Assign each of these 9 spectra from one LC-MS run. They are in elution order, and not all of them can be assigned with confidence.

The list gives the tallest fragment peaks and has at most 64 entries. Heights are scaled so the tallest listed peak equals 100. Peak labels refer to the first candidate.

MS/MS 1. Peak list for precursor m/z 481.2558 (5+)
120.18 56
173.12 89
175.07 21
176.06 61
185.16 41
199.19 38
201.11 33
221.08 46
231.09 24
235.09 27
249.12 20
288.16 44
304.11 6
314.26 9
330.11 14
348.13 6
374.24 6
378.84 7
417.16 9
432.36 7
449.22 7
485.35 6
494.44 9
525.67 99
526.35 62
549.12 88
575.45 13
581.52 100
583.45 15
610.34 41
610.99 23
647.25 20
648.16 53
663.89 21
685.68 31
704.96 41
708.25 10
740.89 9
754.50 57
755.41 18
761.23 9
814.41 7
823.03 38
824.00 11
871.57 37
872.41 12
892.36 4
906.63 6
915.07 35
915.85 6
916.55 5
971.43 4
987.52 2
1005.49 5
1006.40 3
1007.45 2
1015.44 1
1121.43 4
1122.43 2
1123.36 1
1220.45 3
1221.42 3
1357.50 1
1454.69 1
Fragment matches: 120.18 is immonium F, 175.07 is y1, 221.08 is a2, 231.09 is b2-H2O or b4²⁺, 249.12 is b2, 288.16 is y2, 330.11 is b3-H2O, 348.13 is b3, 417.16 is y3, 525.67 is y8²⁺, 549.12 is y13³⁺, 575.45 is y14-H2O³⁺, 581.52 is y14³⁺, 583.45 is y9²⁺, 610.34 is y15³⁺ or b11-H2O²⁺, 647.25 is y10²⁺, 648.16 is y16³⁺, 685.68 is y17³⁺, 704.96 is y11²⁺, 708.25 is y5, 754.50 is y12²⁺, 823.03 is y13²⁺, 871.57 is y14²⁺, 915.07 is y15²⁺, 971.43 is y16²⁺
Leading candidate: FTVLISPHVN(deam)KDARDQYEIR (75%) or FTVLISPHVNKDARDQ(deam)YEIR (10%) or none of these (15%)
The doubt is over which residue is modified.

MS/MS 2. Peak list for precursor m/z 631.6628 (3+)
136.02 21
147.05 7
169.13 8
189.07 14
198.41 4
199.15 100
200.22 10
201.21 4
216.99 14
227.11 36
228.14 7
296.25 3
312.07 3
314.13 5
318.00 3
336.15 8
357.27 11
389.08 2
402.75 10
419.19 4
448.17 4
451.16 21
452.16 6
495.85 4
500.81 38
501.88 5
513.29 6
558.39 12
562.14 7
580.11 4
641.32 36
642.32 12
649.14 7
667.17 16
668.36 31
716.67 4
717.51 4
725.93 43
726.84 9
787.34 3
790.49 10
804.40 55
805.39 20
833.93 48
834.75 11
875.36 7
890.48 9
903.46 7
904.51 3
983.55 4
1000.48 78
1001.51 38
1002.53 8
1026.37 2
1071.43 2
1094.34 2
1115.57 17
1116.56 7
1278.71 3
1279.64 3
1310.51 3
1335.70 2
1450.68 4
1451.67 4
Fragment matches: 136.02 is immonium Y, 147.05 is y1, 199.15 is a2, 227.11 is b2, 314.13 is b3, 357.27 is y3, 402.75 is y7²⁺, 495.85 is b9²⁺, 500.81 is y9²⁺, 513.29 is y4, 558.39 is y10²⁺, 641.32 is y6, 642.32 is y6 iso1, 668.36 is y12²⁺, 725.93 is y13²⁺, 787.34 is y7-NH3, 790.49 is y14²⁺, 804.40 is y7, 805.39 is y7 iso1, 833.93 is y15²⁺, 875.36 is b8-H2O, 890.48 is y16²⁺, 903.46 is y8, 904.51 is y8 iso1, 983.55 is y9-NH3, 1000.48 is y9, 1001.51 is y9 iso1, 1071.43 is b10-H2O, 1115.57 is y10, 1116.56 is y10 iso1, 1278.71 is y11, 1335.70 is y12, 1450.68 is y13, 1451.67 is y13 iso1
Leading candidate: LLSEN(deam)GYDPVYGARPLK (98%)

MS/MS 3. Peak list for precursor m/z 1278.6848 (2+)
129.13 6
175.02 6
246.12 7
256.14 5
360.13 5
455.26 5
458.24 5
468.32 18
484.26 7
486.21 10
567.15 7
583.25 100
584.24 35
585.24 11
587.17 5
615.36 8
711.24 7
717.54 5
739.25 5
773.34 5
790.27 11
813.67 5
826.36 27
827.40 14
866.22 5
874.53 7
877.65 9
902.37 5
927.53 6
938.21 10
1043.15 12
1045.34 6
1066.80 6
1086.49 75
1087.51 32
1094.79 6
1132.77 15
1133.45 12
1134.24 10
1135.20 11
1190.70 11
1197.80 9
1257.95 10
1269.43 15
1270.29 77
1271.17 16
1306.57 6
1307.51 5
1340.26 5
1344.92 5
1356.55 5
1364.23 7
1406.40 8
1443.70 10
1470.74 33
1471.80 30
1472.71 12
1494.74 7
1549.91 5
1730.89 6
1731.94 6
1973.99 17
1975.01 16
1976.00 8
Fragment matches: 129.13 is a1, 175.02 is y1, 256.14 is b2, 360.13 is y3, 455.26 is y4-H2O, 468.32 is b4, 583.25 is b5, 584.24 is b5 iso1, 615.36 is y6, 711.24 is b6, 826.36 is b7, 827.40 is b7 iso1, 927.53 is b8, 1086.49 is y11, 1087.51 is y11 iso1, 1269.43 is prec-H2O²⁺, 1470.74 is b13, 1471.80 is b13 iso1, 1730.89 is y17, 1731.94 is y17 iso1, 1973.99 is y19, 1975.01 is y19 iso1
Leading candidate: RVVIN(deam)KDTTTIIDGVGEEAAIQGR (90%)

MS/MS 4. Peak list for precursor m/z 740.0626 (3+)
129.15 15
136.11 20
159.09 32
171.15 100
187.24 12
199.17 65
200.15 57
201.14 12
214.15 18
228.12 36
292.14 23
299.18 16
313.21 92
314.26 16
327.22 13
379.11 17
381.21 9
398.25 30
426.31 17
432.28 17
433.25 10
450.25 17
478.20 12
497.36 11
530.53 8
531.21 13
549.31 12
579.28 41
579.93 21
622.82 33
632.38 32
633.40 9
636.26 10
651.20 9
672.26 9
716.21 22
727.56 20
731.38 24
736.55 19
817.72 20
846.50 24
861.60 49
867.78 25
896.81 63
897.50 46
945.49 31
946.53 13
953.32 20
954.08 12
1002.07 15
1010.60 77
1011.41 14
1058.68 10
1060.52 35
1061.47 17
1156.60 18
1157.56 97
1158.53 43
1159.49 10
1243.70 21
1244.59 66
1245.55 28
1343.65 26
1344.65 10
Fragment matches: 136.11 is immonium Y, 171.15 is a2, 199.17 is b2, 313.21 is b3, 398.25 is a4, 426.31 is b4, 432.28 is y3, 497.36 is b5, 530.53 is y9²⁺, 531.21 is b10²⁺, 579.28 is y10²⁺, 579.93 is b11²⁺, 622.82 is y11²⁺, 632.38 is y5, 633.40 is y5 iso1, 636.26 is y17³⁺, 672.26 is y12²⁺, 727.56 is y13-H2O²⁺, 731.38 is y6, 736.55 is y13²⁺, 861.60 is y15²⁺, 896.81 is y16²⁺, 945.49 is y8, 953.32 is y17²⁺, 1010.60 is y18²⁺, 1060.52 is y9, 1157.56 is y10, 1244.59 is y11, 1245.55 is y11 iso1, 1343.65 is y12, 1344.65 is y12 iso1
Leading candidate: VVNIASYQVSPN(deam)DVVSIREK (95%)

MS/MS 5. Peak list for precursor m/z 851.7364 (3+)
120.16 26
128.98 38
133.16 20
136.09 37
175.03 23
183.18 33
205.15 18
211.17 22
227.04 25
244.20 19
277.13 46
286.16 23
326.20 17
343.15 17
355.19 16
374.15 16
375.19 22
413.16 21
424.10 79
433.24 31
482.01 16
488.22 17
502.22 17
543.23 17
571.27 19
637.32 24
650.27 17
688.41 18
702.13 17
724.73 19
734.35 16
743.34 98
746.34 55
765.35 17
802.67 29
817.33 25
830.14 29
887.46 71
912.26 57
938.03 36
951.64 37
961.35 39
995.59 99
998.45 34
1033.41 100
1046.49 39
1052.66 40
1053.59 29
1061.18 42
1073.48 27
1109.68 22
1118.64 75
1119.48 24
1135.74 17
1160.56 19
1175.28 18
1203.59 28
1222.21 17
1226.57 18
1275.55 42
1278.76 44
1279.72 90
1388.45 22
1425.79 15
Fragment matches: 120.16 is immonium F, 175.03 is y1, 205.15 is b2, 375.19 is y3, 433.24 is b4, 637.32 is y5, 688.41 is b12²⁺, 746.34 is y19³⁺, 765.35 is y6, 802.67 is b14²⁺ or y21³⁺, 830.14 is y14²⁺, 887.46 is y15²⁺, 938.03 is y16²⁺, 995.59 is y17²⁺, 1061.18 is y18²⁺, 1109.68 is y19-H2O²⁺, 1118.64 is y19²⁺, 1160.56 is y10-H2O, 1175.28 is y20²⁺, 1203.59 is y21²⁺
Leading candidate: FGIDMN(deam)TDHTLEEVGKQFDVTR (95%)

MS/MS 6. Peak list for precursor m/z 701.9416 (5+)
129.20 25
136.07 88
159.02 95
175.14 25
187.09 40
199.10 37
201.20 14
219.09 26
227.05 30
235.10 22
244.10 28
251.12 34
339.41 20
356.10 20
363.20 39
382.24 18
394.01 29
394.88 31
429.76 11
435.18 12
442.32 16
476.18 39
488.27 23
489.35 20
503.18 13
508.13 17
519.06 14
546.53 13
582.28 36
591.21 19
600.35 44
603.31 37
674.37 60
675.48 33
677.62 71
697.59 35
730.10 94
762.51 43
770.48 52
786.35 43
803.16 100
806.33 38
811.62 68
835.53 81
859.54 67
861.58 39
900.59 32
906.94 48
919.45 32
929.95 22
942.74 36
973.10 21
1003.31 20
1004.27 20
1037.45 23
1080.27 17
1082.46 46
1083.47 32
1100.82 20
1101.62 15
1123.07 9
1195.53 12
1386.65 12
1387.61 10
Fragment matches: 136.07 is immonium Y, 159.02 is immonium W, 175.14 is y1, 227.05 is b4²⁺, 251.12 is b2, 363.20 is y3, 394.01 is b6²⁺, 435.18 is b4-H2O, 442.32 is b7²⁺, 476.18 is y4, 582.28 is b5-H2O, 591.21 is y5, 600.35 is b5, 770.48 is b19³⁺, 786.35 is b6, 806.33 is y7, 900.59 is b14²⁺, 906.94 is y23³⁺, 919.45 is y8, 1082.46 is y9, 1083.47 is y9 iso1, 1100.82 is y19²⁺, 1195.53 is y10
Leading candidate: LHTTFWPEEYPEIRDAADHIYLSQDLGMR isolated at M+2 (99%)

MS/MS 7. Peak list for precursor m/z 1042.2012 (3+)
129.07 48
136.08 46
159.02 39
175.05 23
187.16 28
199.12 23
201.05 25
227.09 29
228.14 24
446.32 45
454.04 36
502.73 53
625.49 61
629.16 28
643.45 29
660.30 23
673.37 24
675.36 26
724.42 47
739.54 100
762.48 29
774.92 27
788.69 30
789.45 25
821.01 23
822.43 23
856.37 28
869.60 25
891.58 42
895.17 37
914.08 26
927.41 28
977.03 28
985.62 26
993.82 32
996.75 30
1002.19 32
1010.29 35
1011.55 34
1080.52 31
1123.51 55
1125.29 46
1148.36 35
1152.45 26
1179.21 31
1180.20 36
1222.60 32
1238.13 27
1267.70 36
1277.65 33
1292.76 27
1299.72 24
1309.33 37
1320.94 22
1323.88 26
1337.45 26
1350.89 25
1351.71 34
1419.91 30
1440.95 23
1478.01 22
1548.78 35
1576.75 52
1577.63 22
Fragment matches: 136.08 is immonium Y, 175.05 is y1, 446.32 is b7²⁺, 502.73 is b8²⁺, 625.49 is b10²⁺, 629.16 is b5 or b16-H2O³⁺, 739.54 is b12²⁺, 774.92 is b13²⁺, 788.69 is y13²⁺, 891.58 is b7, 895.17 is y7, 1010.29 is y8, 1123.51 is y9, 1180.20 is b20²⁺, 1222.60 is y10, 1351.71 is y11 or b23²⁺, 1548.78 is b13, 1576.75 is y13, 1577.63 is y13 iso1
Leading candidate: LHK(ac)AHYVLMNVEAPQEVIDELETTFR (75%) or (ac)-LHKAHYVLMNVEAPQEVIDELETTFR (10%) or none of these (15%)
The doubt is over which residue is modified.

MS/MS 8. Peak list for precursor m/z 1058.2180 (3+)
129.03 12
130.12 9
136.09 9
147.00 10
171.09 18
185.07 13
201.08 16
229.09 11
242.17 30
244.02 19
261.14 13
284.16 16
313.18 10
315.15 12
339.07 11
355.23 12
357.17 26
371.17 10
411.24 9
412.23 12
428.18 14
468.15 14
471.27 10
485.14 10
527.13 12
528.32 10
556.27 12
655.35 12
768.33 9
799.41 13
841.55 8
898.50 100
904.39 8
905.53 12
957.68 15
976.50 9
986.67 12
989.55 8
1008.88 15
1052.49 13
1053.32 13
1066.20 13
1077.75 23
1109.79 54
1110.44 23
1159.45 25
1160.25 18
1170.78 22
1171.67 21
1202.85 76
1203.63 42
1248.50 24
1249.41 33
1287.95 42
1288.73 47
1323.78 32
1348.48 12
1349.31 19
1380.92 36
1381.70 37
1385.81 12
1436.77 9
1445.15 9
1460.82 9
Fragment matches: 129.03 is y1-H2O, 147.00 is y1, 171.09 is b2, 261.14 is y4²⁺, 284.16 is b3, 357.17 is y3-NH3, 412.23 is b4, 527.13 is b5, 655.35 is b7, 768.33 is b8, 905.53 is y7, 989.55 is y8-NH3, 1008.88 is y18²⁺, 1066.20 is y19²⁺, 1109.79 is y20²⁺, 1159.45 is y21²⁺, 1202.85 is y22²⁺, 1248.50 is y11, 1287.95 is y24²⁺, 1380.92 is y26²⁺, 1445.15 is y27²⁺, 1460.82 is y13
Leading candidate: VALQDAGLSVSDIDDVILVGGQTRMPM(ox)VQK isolated at M+1 (75%) or VALQDAGLSVSDIDDVILVGGQ(deam)TRMPM(ox)VQK (10%) or none of these (15%)
The extra dalton could be deamidation or an isotope peak.

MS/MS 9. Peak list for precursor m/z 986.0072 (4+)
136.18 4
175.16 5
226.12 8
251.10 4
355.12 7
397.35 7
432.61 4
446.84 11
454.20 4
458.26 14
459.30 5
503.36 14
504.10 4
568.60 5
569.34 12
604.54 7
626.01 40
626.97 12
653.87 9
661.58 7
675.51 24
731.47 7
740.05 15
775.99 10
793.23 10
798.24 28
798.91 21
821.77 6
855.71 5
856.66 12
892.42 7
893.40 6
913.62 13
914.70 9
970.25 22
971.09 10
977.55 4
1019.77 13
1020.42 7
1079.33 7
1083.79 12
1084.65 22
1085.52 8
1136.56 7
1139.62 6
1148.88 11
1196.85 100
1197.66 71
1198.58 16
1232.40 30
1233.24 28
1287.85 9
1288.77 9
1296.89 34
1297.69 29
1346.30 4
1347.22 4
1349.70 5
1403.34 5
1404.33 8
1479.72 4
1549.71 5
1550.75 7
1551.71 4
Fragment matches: 136.18 is immonium Y, 175.16 is y1, 251.10 is b2, 397.35 is b6²⁺, 446.84 is b7²⁺, 458.26 is y4, 459.30 is y4 iso1, 503.36 is b8²⁺, 626.01 is b10²⁺, 675.51 is b11²⁺, 740.05 is b12²⁺, 793.23 is b6, 798.24 is y20³⁺, 892.42 is b7, 913.62 is y15²⁺, 970.25 is y16²⁺, 977.55 is a8, 1019.77 is y17²⁺, 1136.56 is b9, 1196.85 is y20²⁺, 1232.40 is y21²⁺, 1287.85 is y22-H2O²⁺, 1296.89 is y22²⁺, 1346.30 is y23²⁺, 1349.70 is b11, 1549.71 is b13
Leading candidate: LHK(carb)AHYVLMNVEAPQEVIDELETTFRFNDAVIR (85%) or none of these (15%)

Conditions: The proteins were cleaved with trypsin. The fragmentation method was HCD, and the measurements were made on Orbitrap Fusion. Fragment masses are of low resolution, good to about 0.5 m/z.